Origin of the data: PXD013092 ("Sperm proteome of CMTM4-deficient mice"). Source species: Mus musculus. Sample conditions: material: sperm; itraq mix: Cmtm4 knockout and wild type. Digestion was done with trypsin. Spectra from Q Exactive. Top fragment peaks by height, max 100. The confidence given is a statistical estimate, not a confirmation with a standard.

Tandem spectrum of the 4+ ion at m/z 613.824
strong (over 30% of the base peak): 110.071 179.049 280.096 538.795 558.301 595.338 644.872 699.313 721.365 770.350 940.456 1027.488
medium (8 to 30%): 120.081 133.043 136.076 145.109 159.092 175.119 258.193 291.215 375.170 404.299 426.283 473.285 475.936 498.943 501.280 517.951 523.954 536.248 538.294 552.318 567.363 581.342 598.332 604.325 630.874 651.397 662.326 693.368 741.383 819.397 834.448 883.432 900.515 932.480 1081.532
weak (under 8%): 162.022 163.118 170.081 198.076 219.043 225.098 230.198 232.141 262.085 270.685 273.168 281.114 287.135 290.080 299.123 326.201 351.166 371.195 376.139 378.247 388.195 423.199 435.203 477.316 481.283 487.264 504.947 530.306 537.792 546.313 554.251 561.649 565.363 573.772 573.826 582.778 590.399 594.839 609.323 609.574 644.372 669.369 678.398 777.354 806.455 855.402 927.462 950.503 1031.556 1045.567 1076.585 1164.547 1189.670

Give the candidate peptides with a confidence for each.
[+144.1021]-ISGASEK[+144.1021]DIVHSGLAYTMER
Confidence: near certain

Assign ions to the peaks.
538.795 [b8 2+], 110.071 [H immonium], 595.338 [b9 2+], 644.872 [b10 2+], 770.350 [y6], 1027.488 [y9], 940.456 [y8], 699.313 [y5], 175.119 [y1], 145.109 [whole tag], 136.076 [Y immonium], 536.248 [y4], 523.954 [b13 3+], 258.193 [b1], 473.285 [b4], 883.432 [y7], 475.936 [b11 3+], 504.947 [b12 3+], 1164.547 [y10], 573.772 [y10-H2O 2+], 435.203 [y3], 609.574 [precursor-NH3 4+], 287.135 [y2-NH3], 582.778 [y10 2+], 225.098 [int(HS)], 609.323 [precursor-H2O 4+], 561.649 [b14 3+], 481.283 [b7 2+], 1189.670 [b9], 230.198 [a1], 1076.585 [b8], 950.503 [b16-NH3 2+]

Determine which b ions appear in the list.
b1, b4, b7, b8, b9, b10, b11, b12, b13 and b14.

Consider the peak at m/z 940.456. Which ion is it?
mz=940.456; ion=y8; description=the last 8 residues (GLAYTMER), charge 1+

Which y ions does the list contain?
y1, y3, y4, y5, y6, y7, y8, y9 and y10.

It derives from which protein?
Glutamate dehydrogenase 1, mitochondrial (Glud1, P26443), residues 497 to 516.